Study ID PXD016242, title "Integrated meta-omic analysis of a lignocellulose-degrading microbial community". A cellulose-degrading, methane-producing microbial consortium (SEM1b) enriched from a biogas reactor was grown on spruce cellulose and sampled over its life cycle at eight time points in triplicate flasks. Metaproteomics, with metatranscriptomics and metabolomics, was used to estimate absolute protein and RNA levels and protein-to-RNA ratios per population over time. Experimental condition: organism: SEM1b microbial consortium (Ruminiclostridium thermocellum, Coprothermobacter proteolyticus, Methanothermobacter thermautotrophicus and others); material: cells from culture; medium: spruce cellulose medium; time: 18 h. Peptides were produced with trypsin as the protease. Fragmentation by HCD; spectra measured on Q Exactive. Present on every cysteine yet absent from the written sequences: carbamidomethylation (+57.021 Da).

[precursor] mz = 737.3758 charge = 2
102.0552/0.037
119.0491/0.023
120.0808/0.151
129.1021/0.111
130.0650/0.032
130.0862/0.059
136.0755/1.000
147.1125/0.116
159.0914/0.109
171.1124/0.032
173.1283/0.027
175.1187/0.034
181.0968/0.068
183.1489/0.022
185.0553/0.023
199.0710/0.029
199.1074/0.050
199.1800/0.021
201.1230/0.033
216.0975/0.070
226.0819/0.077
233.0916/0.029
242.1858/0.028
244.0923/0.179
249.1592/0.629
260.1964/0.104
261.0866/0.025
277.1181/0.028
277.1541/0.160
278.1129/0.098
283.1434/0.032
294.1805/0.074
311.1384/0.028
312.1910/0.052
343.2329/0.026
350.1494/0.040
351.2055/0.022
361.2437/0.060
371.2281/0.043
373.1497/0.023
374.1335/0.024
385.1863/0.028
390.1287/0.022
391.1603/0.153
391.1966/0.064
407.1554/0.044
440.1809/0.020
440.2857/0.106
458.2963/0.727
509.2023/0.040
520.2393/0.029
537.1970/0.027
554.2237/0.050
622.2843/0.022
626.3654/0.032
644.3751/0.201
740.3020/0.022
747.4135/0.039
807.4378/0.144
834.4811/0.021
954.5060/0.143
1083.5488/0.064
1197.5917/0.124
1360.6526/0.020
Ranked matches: {"LYNEFYWPTLK": "99%"}
Elemental formula: C74H100N14O18
Precursor mass error: +2.1 ppm
Bond coverage: 10 of 10
Protein match: Uroporphyrinogen decarboxylase (URO-D) domain-containing protein (TEPIRE1_0336, U4QIK4)
Residues: 279-289
Species: Tepidanaerobacter acetatoxydans
Observed mass: 1472.737 Da
Stretches of unproven order: none
Labelled peaks: 102.0552 (imm(E)); 120.0808 (imm(F)); 129.1021 (y1-18); 130.0862 (y1-17); 136.0755 (imm(Y)); 147.1125 (y1); 159.0914 (imm(W)); 171.1124 (PT-28 internal); 181.0968 (PT-18 internal); 199.1074 (PT internal); 216.0975 (NE-28 internal); 226.0819 (NE-18 internal); 242.1858 (y2-18); 244.0923 (NE internal); 249.1592 (a2); 260.1964 (y2); 277.1181 (EF internal); 277.1541 (b2); 278.1129 (YN internal); 283.1434 (FY-28 internal); 294.1805 (PTL-18 internal); 311.1384 (FY internal); 312.1910 (PTL internal); 343.2329 (y3-18); 350.1494 (YW internal); 361.2437 (y3); 373.1497 (NEF-18 internal); 385.1863 (WPT internal); 391.1603 (NEF internal); 391.1966 (b3); 407.1554 (YNE internal); 440.1809 (EFY internal); 440.2857 (y4-18); 458.2963 (y4); 520.2393 (b4); 554.2237 (YNEF internal); 626.3654 (y5-18); 644.3751 (y5); 807.4378 (y6); 954.5060 (y7); 1083.5488 (y8); 1197.5917 (y9); 1360.6526 (y10)